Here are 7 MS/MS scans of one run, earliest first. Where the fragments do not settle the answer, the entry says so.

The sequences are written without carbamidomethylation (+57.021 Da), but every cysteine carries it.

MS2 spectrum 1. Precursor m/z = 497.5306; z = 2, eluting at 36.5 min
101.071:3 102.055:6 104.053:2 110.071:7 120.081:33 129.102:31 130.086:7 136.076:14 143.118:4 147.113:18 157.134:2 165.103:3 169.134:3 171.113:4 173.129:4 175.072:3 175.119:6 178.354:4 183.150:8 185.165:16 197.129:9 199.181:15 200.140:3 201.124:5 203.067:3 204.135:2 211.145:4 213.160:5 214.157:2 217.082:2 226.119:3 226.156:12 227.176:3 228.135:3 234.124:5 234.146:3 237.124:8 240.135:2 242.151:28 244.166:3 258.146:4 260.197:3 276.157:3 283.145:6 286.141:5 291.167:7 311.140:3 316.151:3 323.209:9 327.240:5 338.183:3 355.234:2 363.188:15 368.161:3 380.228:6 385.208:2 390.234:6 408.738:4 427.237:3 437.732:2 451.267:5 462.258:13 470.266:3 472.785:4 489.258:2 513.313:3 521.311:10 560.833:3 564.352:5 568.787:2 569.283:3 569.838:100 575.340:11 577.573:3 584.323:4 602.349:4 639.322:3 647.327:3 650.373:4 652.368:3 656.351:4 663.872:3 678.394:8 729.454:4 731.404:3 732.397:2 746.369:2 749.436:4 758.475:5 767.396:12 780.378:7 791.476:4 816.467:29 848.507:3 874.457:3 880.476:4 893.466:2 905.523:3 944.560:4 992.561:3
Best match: unassigned
Part of the spectrum fits: AGLIPPKPMVVVGSK (3+), giving 147.11 y1; 234.15 y2; 242.15 b3; 291.17 y3; 355.23 b4; 390.23 y4; 816.47 y8; 905.52 b9; 944.56 y9

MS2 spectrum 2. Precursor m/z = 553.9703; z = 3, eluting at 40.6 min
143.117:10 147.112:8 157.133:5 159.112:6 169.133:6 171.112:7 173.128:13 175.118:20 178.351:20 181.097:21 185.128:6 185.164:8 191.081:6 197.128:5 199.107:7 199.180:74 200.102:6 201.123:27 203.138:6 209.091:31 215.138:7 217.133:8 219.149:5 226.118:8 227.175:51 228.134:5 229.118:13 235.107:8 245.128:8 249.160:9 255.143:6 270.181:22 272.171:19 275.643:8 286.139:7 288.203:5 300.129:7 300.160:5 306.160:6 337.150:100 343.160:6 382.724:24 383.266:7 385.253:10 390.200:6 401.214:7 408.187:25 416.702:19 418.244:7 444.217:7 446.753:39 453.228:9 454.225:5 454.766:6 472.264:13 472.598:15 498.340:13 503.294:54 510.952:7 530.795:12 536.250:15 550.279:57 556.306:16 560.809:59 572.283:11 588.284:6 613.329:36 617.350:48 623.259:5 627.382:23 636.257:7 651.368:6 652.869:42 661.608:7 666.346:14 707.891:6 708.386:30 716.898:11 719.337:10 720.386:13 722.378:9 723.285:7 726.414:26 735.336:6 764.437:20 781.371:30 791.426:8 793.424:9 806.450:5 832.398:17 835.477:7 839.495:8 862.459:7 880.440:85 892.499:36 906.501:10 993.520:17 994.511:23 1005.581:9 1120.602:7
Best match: EPQALDIGAHEILPR with an M+1 precursor
Match confidence: high
Modified residues: none
Elemental formula: C73H119N21O23
Calculated monoisotopic mass: 1657.8788 Da
Peak annotations: 175.12 y1; 272.17 y2; 385.25 y3; 498.34 y4; 627.38 y5; 764.44 y6; 382.72 y6(2+); 835.48 y7; 418.24 y7(2+); 892.50 y8; 446.75 y8(2+); 1005.58 y9; 503.29 y9(2+); 1120.60 y10; 560.81 y10(2+); 617.35 y11(2+); 652.87 y12(2+); 716.90 y13(2+); 255.14 y2-NH3; 707.89 y13-H2O(2+); 708.39 y13-NH3(2+); 209.09 b2-H2O; 337.15 b3-H2O; 408.19 b4-H2O; 199.11 a2; 143.12 int IG-CO; 157.13 int AL-CO; 171.11 int IG; 185.13 int AL; 199.18 int IL-CO; 200.10 int QA; 201.12 int LD-CO; 226.12 int PQ; 227.18 int IL; 229.12 int LD; 286.14 int DIG
Likely interfering peptide: GVLLIGPPGTGK (2+), giving 147.11 y1; 270.18 b3; 383.27 b4; 556.31 y6; 613.33 y7; 726.41 y8; 839.50 y9

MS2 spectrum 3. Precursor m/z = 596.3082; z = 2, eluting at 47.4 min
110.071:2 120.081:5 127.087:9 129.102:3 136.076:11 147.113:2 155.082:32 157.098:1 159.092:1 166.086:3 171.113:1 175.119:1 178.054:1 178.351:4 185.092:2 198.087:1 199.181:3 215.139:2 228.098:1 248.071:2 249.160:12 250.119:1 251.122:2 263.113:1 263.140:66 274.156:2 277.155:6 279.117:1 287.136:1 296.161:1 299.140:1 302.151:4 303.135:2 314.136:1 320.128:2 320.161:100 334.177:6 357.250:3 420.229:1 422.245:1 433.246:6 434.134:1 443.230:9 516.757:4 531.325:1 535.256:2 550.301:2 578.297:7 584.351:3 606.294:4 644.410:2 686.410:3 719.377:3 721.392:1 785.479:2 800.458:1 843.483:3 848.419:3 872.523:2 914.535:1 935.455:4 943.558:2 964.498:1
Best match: not identified

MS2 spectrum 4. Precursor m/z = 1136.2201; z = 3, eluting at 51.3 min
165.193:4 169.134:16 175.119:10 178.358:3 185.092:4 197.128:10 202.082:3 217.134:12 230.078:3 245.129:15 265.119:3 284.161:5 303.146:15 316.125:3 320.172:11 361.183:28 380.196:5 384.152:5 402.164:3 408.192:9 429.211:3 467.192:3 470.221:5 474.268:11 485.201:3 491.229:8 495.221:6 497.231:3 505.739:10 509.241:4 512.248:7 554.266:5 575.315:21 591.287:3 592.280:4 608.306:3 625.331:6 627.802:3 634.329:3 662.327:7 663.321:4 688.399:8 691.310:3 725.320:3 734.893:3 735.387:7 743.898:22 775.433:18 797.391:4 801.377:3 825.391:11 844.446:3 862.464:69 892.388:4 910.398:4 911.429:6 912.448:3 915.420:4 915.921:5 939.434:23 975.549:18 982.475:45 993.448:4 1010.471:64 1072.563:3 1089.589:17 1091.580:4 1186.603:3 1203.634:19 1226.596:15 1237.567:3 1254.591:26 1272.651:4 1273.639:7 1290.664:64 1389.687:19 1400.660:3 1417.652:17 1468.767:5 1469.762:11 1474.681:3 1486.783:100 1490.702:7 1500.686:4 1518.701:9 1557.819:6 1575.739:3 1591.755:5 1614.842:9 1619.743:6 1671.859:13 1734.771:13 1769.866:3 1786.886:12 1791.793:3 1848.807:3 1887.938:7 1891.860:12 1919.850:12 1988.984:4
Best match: no peptide assigned

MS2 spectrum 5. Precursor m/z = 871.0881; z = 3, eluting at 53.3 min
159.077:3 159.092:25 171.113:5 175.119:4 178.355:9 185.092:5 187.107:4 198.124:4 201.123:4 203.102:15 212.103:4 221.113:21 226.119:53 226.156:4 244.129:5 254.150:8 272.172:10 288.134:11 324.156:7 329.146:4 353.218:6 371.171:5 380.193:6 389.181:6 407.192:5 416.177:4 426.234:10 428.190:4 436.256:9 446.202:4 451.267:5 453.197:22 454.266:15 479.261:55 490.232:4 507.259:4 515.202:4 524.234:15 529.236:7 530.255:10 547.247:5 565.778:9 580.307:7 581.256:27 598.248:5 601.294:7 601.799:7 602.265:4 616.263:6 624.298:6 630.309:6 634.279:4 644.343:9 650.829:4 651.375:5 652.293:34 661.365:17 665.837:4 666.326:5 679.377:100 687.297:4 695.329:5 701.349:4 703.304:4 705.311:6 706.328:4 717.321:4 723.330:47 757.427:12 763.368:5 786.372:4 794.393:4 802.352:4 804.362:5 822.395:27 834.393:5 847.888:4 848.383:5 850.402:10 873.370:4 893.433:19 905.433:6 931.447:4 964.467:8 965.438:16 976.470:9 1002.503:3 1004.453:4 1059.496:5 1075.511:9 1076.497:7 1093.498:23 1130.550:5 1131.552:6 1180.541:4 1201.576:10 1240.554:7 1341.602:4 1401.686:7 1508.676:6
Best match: unassigned

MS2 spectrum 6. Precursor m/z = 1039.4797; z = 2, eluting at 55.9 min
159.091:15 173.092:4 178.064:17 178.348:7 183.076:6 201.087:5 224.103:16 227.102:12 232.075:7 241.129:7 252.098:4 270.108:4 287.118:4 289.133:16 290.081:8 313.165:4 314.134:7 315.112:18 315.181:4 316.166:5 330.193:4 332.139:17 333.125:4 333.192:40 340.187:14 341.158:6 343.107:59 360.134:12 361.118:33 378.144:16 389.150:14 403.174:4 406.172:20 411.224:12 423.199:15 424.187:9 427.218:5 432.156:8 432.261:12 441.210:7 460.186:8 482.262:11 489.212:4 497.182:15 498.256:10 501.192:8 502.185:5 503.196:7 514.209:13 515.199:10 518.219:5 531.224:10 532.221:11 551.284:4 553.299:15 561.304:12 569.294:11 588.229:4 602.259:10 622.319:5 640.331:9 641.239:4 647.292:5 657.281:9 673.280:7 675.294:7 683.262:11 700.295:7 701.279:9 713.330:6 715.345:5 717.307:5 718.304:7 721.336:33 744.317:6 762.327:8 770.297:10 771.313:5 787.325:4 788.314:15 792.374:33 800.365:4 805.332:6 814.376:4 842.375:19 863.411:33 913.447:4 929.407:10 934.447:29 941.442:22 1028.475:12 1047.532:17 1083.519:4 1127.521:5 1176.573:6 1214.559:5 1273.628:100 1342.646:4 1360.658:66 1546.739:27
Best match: unassigned

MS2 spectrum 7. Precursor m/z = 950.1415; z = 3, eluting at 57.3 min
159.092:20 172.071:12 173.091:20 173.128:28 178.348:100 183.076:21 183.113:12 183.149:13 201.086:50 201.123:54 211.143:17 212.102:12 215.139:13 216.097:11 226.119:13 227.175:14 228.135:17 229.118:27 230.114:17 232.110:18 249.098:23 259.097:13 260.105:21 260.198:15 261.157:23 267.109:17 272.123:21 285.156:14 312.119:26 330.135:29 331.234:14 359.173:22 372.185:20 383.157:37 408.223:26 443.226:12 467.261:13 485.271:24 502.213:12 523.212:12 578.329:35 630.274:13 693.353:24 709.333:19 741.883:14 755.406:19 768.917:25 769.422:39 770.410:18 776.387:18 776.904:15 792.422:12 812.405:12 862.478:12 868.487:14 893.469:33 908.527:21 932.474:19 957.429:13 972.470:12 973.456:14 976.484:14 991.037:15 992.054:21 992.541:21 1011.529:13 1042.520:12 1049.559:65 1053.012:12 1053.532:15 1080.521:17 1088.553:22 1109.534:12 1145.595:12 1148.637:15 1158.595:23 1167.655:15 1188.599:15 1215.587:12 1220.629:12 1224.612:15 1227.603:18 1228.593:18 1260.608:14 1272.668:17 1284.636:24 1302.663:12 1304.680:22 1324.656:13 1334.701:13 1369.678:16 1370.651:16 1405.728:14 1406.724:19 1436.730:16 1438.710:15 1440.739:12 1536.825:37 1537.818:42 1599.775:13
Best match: no confident match
Part of the spectrum fits: EAEAASLAEDAQQKADAVGVTVDGLFNK (3+), giving 201.09 b2; 261.16 y2; 408.22 y3; 578.33 y5; 693.35 y6; 792.42 y7; 893.47 y8; 992.54 y9; 1049.56 y10; 1148.64 y11; 1334.70 y13; 1405.73 y14

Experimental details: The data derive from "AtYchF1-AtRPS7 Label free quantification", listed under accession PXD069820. The sample was prepared from Arabidopsis thaliana. Conditions of this sample: material: whole seedlings; time: 11 days old. The enzyme used for digestion was trypsin. The measurements used Orbitrap Fusion Lumos as the mass spectrometer and HCD for fragmentation.